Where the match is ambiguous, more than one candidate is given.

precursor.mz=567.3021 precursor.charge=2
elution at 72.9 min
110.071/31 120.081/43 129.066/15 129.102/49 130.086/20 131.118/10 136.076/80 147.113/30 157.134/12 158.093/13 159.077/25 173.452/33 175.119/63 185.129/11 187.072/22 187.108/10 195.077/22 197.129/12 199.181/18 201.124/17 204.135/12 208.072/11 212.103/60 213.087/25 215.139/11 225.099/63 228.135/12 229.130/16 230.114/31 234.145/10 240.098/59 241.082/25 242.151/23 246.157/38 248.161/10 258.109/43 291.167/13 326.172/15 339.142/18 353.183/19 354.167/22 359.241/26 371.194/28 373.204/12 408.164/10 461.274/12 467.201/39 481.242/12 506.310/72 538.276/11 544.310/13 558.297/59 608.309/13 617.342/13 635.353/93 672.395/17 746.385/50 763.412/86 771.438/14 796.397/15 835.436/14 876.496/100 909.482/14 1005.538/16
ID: QELQEFIAR
Confidence in the match: confident
Bonds covered: 8 of 8 | Protein: ABC transporter, ATP-binding protein (HMPREF0397_0640, D5RBQ5) | Species: Fusobacterium nucleatum
Peak assignments:
y(1)+	175.119
y(2)+	246.157
y(3)+	359.241
y(4)+	506.310
y(5)+	635.353
y(6)+	763.412
y(7)+	876.496
y(8)+	1005.538
b(2)+	258.109
b(3)+	371.194
y(1)-NH3+	158.093
y(2)-NH3+	229.130
y(5)-H2O+	617.342
y(6)-NH3+	746.385
y(6)-H2O++	373.204
b(2)-H2O+	240.098
b(2)-NH3+	241.082
b(3)-H2O+	353.183
b(3)-NH3+	354.167
b(4)-H2O+	481.242
a(2)+	230.114
precursor-H2O++	558.297
int. IA-CO	157.134
int. IA	185.129
int. LQ	242.151
Imm-F	120.081

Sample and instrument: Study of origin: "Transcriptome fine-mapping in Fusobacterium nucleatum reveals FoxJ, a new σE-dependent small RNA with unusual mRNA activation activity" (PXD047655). The specimen is from Fusobacterium nucleatum subsp. nucleatum ATCC 23726. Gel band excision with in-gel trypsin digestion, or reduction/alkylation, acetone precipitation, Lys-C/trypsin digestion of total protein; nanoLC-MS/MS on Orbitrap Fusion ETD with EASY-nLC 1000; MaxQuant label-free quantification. The sample: strain: ATCC 23726; material: cells; genome: NZ_CP028109.1. The sample was digested using trypsin. Fragmentation was carried out by HCD, with Orbitrap Fusion as the instrument.